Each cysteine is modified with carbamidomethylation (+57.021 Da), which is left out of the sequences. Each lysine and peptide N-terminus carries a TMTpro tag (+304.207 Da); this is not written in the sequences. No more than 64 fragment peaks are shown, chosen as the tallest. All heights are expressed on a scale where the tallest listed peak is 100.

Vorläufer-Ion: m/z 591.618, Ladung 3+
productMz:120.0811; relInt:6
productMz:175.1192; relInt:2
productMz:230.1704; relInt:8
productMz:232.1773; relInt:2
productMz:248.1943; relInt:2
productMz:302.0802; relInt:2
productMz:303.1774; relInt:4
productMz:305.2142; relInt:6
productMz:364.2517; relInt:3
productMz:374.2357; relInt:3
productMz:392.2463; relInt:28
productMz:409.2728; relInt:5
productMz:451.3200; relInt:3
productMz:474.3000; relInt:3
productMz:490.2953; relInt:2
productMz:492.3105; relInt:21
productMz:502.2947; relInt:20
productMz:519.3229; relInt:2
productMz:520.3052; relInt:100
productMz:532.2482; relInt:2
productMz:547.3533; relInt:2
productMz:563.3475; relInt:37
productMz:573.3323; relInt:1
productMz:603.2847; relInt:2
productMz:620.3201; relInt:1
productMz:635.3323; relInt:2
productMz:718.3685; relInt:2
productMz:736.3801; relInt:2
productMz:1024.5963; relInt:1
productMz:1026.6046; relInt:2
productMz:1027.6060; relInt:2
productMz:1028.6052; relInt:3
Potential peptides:
- ADGSTFSAEAGGDQR, 90%
Modifications: only the fixed ones | Chemical formula: C66[13C]7H114N20[15N]2O29 | Intensity explained: 45% | Bonds covered: 6 of 14 | Neutral mass: 1771.832 Da | Stretches of unproven order: A1-S4, F6-E9, G11-D13
Annotation: 120.0811 = Imm-F, 175.1192 = y1, 303.1774 = y2, 305.2142 = cleaved tag, 520.3052 = a3, 532.2482 = y5, 603.2847 = y6, 635.3323 = b4, 718.3685 = b5-H2O, 736.3801 = b5

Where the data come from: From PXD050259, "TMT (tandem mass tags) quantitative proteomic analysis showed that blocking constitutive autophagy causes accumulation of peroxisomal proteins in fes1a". The sample comes from Arabidopsis thaliana. Sample details: material: seedlings; medium: MS solid medium. The protease here was trypsin. For these measurements the instrument was Q Exactive HF and fragmentation was done by HCD.